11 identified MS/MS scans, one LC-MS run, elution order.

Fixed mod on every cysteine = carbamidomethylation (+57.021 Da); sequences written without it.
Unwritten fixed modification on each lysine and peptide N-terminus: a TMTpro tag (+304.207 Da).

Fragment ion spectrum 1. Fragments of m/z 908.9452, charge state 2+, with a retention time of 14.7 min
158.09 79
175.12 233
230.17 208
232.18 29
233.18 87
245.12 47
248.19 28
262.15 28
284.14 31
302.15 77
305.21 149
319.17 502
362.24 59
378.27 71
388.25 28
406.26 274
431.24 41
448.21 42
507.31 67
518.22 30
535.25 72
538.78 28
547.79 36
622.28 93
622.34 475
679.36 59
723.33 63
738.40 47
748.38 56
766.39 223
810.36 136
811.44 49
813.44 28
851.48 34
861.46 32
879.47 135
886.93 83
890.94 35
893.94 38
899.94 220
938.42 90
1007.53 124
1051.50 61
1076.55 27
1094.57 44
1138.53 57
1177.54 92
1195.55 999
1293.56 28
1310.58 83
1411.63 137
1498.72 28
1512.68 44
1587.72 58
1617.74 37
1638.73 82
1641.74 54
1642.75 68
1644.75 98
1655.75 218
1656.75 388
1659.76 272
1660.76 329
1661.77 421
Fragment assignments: 175.12 y1, 262.15 y2, 319.17 y3, 448.21 y4, 535.25 y5, 622.28 y6, 723.33 y7, 810.36 y8, 938.42 y9, 1051.50 y10, 1138.53 y11, 1195.55 y12, 1310.58 y13, 1411.63 y14, 406.26 b1, 507.31 b2, 622.34 b3, 679.36 b4, 766.39 b5, 879.47 b6, 1007.53 b7, 1094.57 b8, 1498.72 b12, 158.09 y1-NH3, 245.12 y2-NH3, 302.15 y3-NH3, 518.22 y5-NH3, 1177.54 y12-H2O, 1293.56 y13-NH3, 748.38 b5-H2O, 861.46 b6-H2O, 1076.55 b8-H2O, 378.27 a1, 738.40 a5, 851.48 a6, 899.94 precursor-H2O 2+, 305.21 cleaved tag
Assignment: TTDGSLQSTSSEGSR
Probability correct: 99%
Mass error: -0.7 ppm | Intensity explained: 64% | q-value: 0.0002 | Protein match: Fragile X messenger ribonucleoprotein 1 (Fmr1, Q80WE1)

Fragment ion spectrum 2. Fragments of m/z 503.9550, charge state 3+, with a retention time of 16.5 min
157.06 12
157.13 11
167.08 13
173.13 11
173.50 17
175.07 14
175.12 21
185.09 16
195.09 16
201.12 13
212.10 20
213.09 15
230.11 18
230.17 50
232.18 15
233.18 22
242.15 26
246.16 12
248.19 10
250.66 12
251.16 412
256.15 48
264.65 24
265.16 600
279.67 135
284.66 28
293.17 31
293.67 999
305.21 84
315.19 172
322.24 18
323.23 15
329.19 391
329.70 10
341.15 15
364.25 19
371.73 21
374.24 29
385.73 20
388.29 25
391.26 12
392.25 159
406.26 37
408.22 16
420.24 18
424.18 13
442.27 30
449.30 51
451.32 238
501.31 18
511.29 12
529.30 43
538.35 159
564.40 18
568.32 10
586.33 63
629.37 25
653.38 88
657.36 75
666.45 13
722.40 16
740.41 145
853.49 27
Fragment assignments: 451.32 y1, 538.35 y2, 653.38 y3, 740.41 y4, 853.49 y5, 392.25 b1, 529.30 b2, 265.16 b2 2+, 586.33 b3, 293.67 b3 2+, 657.36 b4, 329.19 b4 2+, 385.73 b5 2+, 722.40 y4-H2O, 511.29 b2-H2O, 256.15 b2-H2O 2+, 568.32 b3-H2O, 284.66 b3-H2O 2+, 420.24 b6-H2O 2+, 364.25 a1, 501.31 a2, 629.37 a4, 173.13 internal LS-CO, 195.09 internal HG, 201.12 internal LS, 305.21 cleaved tag
Assignment: SHGALSDSK
Probability correct: 99%
Mass error: -0.8 ppm | Intensity explained: 70% | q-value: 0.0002

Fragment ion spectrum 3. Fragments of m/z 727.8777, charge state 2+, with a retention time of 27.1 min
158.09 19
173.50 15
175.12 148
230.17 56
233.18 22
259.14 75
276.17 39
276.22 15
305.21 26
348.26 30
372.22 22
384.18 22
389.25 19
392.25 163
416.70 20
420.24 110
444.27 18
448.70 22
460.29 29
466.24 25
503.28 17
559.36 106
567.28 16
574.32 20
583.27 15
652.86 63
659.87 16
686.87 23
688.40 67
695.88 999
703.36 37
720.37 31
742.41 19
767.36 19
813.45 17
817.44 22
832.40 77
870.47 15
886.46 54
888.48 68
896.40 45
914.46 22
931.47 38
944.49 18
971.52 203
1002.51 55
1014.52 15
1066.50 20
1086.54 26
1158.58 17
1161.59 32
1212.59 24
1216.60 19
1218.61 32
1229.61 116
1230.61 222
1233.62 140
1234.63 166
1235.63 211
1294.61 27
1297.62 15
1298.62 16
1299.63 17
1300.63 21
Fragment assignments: 175.12 y1, 276.17 y2, 389.25 y3, 460.29 y4, 559.36 y5, 688.40 y6, 817.44 y7, 888.48 y8, 420.24 b1, 567.28 b2, 767.36 b4, 896.40 b5, 1066.50 b7, 158.09 y1-NH3, 259.14 y2-NH3, 372.22 y3-NH3, 870.47 y8-H2O, 971.52 y9-CH4SO, 503.28 b2-CH4SO, 574.32 b3-CH4SO, 703.36 b4-CH4SO, 832.40 b5-CH4SO, 931.47 b6-CH4SO, 1002.51 b7-CH4SO, 1161.59 b8-H2O, 392.25 a1, 695.88 precursor-CH4SO 2+, 305.21 cleaved tag
Assignment: DM(ox)AEEVAITR
Probability correct: 99%
Mass error: +0.1 ppm | Intensity explained: 61% | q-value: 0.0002

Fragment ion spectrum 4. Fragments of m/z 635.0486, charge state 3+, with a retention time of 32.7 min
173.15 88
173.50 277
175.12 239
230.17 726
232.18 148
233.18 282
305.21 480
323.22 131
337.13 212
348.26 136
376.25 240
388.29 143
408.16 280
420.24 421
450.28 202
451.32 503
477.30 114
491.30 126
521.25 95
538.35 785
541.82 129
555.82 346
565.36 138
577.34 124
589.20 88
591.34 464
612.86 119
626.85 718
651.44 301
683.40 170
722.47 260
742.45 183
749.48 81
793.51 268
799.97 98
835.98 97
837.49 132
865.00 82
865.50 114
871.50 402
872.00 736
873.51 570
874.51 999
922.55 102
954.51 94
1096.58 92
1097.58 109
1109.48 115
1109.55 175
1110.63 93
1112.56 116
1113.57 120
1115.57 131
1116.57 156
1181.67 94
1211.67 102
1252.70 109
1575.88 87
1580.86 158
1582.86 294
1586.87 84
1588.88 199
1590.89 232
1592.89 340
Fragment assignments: 451.32 y1, 538.35 y2, 651.44 y3, 722.47 y4, 793.51 y5, 922.55 y6, 742.45 y8 2+, 420.24 b1, 491.30 b3 2+, 1110.63 b4, 555.82 b4 2+, 1181.67 b5, 591.34 b5 2+, 1252.70 b6, 626.85 b6 2+, 683.40 b7 2+, 305.21 cleaved tag
Assignment: DKEEAAISK
Probability correct: 99%
Mass error: -0.2 ppm | Intensity explained: 36% | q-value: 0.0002 | Protein match: Hamartin (Tsc1, Q9Z136)

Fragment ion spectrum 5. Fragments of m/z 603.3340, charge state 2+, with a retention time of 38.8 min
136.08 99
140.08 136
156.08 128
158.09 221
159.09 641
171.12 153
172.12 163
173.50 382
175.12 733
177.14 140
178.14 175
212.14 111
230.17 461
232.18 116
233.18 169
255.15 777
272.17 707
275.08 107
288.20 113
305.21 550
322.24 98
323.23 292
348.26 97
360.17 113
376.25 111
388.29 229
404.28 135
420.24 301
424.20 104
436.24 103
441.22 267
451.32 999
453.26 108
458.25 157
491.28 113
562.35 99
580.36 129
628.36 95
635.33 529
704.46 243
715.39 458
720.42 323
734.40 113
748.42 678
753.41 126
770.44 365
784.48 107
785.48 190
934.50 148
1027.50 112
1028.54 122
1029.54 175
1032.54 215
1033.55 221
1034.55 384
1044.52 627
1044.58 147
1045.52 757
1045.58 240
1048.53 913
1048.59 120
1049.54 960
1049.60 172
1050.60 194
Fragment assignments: 175.12 y1, 272.17 y2, 458.25 y3, 628.36 y5, 715.39 y6, 491.28 b2, 635.33 b4, 748.42 b5, 934.50 b6, 158.09 y1-NH3, 255.15 y2-NH3, 441.22 y3-NH3, 720.42 a5, 159.09 imm(W), 305.21 cleaved tag
Assignment: GESGIWPR
Probability correct: 99%
Mass error: +0.8 ppm | Intensity explained: 35% | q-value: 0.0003 | Protein match: Neurobeachin (Nbea, A0A8I6AP41)

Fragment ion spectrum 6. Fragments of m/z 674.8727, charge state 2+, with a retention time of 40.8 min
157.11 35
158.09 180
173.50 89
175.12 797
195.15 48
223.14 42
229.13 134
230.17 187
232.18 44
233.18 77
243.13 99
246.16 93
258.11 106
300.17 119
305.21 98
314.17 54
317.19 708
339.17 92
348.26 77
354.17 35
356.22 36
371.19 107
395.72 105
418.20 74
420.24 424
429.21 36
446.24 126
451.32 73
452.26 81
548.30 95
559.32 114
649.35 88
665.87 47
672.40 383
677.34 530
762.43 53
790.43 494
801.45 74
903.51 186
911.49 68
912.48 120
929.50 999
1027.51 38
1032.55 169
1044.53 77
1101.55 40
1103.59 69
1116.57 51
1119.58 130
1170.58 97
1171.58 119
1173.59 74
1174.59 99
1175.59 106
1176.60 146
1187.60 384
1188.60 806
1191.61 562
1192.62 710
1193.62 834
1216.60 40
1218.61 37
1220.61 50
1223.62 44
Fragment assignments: 175.12 y1, 246.16 y2, 317.19 y3, 446.24 y4, 559.32 y5, 672.40 y6, 801.45 y7, 929.50 y8, 420.24 b1, 548.30 b2, 677.34 b3, 790.43 b4, 903.51 b5, 1032.55 b6, 1103.59 b7, 157.11 y1-H2O, 158.09 y1-NH3, 229.13 y2-NH3, 300.17 y3-NH3, 429.21 y4-NH3, 911.49 y8-H2O, 912.48 y8-NH3, 649.35 a3, 762.43 a4, 665.87 precursor-H2O 2+, 243.13 internal EL, 258.11 internal QE, 314.17 internal LEA, 356.22 internal ELL, 371.19 internal QEL, 305.21 cleaved tag
Assignment: DQELLEAAR
Probability correct: 99%
Mass error: -0.8 ppm | Intensity explained: 55% | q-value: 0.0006

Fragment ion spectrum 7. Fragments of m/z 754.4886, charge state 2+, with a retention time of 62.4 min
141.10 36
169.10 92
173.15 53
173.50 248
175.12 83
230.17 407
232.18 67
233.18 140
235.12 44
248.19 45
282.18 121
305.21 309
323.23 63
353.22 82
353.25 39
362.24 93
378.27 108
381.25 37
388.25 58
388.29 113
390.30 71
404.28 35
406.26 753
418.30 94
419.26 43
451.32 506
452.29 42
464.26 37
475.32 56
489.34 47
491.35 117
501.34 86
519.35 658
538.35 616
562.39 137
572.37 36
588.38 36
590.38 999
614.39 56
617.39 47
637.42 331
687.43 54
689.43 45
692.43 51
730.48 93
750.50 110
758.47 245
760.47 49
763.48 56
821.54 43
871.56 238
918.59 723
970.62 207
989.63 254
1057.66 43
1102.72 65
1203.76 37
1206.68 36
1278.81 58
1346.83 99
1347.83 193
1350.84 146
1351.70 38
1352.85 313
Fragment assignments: 451.32 y1, 538.35 y2, 637.42 y3, 750.50 y4, 821.54 y5, 918.59 y6, 989.63 y7, 1102.72 y8, 406.26 b1, 519.35 b2, 590.38 b3, 687.43 b4, 758.47 b5, 871.56 b6, 970.62 b7, 1057.66 b8, 501.34 b2-H2O, 572.37 b3-H2O, 378.27 a1, 491.35 a2, 562.39 a3, 730.48 a5, 141.10 internal AP-CO, 169.10 internal AP, 282.18 internal IAP, 353.22 internal IAPA, 381.25 internal PALV, 305.21 cleaved tag
Assignment: TIAPALVSK
Probability correct: 99%
Mass error: -0.3 ppm | Intensity explained: 69% | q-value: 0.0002

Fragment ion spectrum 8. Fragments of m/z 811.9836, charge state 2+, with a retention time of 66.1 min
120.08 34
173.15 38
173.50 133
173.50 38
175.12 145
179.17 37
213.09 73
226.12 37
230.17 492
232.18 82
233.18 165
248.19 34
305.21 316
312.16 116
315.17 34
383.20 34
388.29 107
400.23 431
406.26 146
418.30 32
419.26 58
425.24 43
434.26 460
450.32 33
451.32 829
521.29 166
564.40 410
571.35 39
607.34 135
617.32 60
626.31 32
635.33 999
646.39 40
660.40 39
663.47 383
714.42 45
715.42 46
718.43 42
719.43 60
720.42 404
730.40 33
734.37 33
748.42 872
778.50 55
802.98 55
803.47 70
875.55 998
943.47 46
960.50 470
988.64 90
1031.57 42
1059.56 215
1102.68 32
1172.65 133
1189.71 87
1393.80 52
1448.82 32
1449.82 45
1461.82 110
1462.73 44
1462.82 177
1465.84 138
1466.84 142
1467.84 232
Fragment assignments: 451.32 y1, 564.40 y2, 663.47 y3, 778.50 y4, 875.55 y5, 988.64 y6, 1102.68 y7, 1189.71 y8, 434.26 b1, 521.29 b2, 635.33 b3, 748.42 b4, 960.50 b6, 1059.56 b7, 1172.65 b8, 617.32 b3-H2O, 730.40 b4-H2O, 943.47 b6-NH3, 406.26 a1, 607.34 a3, 720.42 a4, 1031.57 a7, 802.98 precursor-H2O 2+, 803.47 precursor-NH3 2+, 213.09 internal PD, 312.16 internal PDV, 315.17 internal SNL, 425.24 internal LPDV, 305.21 cleaved tag
Assignment: ESNLPDVLK
Probability correct: 99%
Mass error: -0.6 ppm | Intensity explained: 70% | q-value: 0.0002 | Protein match: Prolyl 3-hydroxylase OGFOD1 (Ogfod1, A0ABK0M6J4)

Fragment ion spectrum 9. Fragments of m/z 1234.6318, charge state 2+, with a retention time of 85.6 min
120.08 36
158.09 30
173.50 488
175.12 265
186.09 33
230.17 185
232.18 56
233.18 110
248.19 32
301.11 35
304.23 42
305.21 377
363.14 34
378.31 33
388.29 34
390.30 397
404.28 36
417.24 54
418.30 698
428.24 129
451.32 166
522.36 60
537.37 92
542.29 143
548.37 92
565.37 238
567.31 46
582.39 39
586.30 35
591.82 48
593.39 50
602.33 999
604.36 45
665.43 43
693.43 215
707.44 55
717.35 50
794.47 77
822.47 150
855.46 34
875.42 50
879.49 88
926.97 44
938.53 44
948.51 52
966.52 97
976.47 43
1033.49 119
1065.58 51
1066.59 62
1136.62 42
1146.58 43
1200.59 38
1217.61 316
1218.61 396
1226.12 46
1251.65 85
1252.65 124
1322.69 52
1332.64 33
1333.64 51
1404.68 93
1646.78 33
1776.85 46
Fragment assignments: 175.12 y1, 417.24 y3, 602.33 y5, 717.35 y6, 875.42 y8, 976.47 y9, 1033.49 y10, 1146.58 y11, 1217.61 y12, 1332.64 y13, 1646.78 y17, 418.30 b1, 565.37 b2, 693.43 b3, 822.47 b4, 879.49 b5, 966.52 b6, 1065.58 b7, 1136.62 b8, 1251.65 b9, 1322.69 b10, 158.09 y1-NH3, 1200.59 y12-NH3, 948.51 b6-H2O, 390.30 a1, 537.37 a2, 665.43 a3, 794.47 a4, 938.53 a6, 1226.12 precursor-NH3 2+, 186.09 internal GQ, 301.11 internal DGQ, 120.08 imm(F), 305.21 cleaved tag, 1066.59 b7 isotope, 1218.61 y12 isotope, 1252.65 b9 isotope, 1333.64 y13 isotope
Assignment: LFQEGSVADALGTGTDGQIER
Probability correct: 99%
Mass error: -1.0 ppm | Intensity explained: 72% | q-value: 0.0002 | Protein match: Interleukin-6 receptor subunit beta (Il6st, P40190)

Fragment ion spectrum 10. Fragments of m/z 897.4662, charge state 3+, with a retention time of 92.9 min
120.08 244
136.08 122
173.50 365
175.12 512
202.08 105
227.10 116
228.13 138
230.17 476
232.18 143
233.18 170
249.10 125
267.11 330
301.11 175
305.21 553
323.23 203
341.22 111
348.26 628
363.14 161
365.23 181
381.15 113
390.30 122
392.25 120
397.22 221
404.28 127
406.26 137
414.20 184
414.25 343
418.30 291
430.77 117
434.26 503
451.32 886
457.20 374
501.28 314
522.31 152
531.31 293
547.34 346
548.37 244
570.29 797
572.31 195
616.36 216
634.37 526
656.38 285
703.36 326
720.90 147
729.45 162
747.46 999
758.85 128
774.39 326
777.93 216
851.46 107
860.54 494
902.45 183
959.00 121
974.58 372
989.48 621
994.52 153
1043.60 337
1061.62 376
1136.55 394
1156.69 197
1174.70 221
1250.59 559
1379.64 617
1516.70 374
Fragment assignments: 175.12 y1, 414.25 y4, 501.28 y5, 572.31 y6, 703.36 y7, 774.39 y8, 902.45 y9, 989.48 y10, 1136.55 y11, 1250.59 y12, 1379.64 y13, 1516.70 y14, 758.85 y14 2+, 434.26 b1, 547.34 b2, 634.37 b3, 747.46 b4, 860.54 b5, 974.58 b6, 1061.62 b7, 1174.70 b8, 656.38 b9 2+, 720.90 b10 2+, 777.93 b11 2+, 851.46 b12 2+, 959.00 b14 2+, 994.52 b15 2+, 397.22 y4-NH3, 616.36 b3-H2O, 729.45 b4-H2O, 1043.60 b7-H2O, 1156.69 b8-H2O, 406.26 a1, 202.08 internal NS, 228.13 internal LN, 249.10 internal HE-H2O, 267.11 internal HE, 341.22 internal LLN, 363.14 internal HEN-H2O, 381.15 internal HEN, 120.08 imm(F), 305.21 cleaved tag
Assignment: EISLLNSIHENFSQAMASPAAR
Probability correct: 99%
Mass error: -1.9 ppm | Intensity explained: 67% | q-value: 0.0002 | Protein match: Coiled-coil domain-containing protein 93 (Ccdc93, Q5BJT7)

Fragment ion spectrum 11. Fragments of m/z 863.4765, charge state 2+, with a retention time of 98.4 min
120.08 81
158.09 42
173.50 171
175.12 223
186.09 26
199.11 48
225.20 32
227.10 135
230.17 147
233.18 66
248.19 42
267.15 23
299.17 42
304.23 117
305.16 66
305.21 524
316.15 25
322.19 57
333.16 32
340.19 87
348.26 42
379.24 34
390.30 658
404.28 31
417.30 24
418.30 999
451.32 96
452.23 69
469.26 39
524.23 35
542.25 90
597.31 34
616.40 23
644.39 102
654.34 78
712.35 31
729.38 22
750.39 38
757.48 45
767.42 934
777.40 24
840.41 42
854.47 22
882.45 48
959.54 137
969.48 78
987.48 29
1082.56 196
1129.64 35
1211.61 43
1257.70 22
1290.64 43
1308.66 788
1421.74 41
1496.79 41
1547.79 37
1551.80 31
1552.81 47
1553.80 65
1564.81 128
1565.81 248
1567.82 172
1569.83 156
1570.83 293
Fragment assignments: 175.12 y1, 322.19 y2, 469.26 y3, 597.31 y4, 654.34 y5, 767.42 y6, 882.45 y7, 969.48 y8, 1082.56 y9, 1211.61 y10, 1308.66 y11, 418.30 b1, 644.39 b3, 757.48 b4, 959.54 b6, 1129.64 b8, 1257.70 b9, 158.09 y1-NH3, 305.16 y2-NH3, 452.23 y3-NH3, 750.39 y6-NH3, 1290.64 y11-H2O, 390.30 a1, 616.40 a3, 854.47 precursor-H2O 2+, 186.09 internal GQ, 199.11 internal PE-CO, 227.10 internal PE, 299.17 internal LGQ, 316.15 internal LSD, 333.16 internal GQF, 340.19 internal PEL, 542.25 internal PELSD, 120.08 imm(F), 305.21 cleaved tag
Assignment: LPELSDLGQFFR
Probability correct: 99%
Mass error: -2.2 ppm | Intensity explained: 72% | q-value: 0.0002 | Protein match: Long-chain-fatty-acid--CoA ligase 6 (Acsl6, P33124)

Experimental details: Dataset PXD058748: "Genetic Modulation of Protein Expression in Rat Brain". This sample is of Rattus norvegicus origin. The sample: material: whole brain. The protease here was trypsin. Spectra were recorded on Orbitrap Fusion using HCD fragmentation.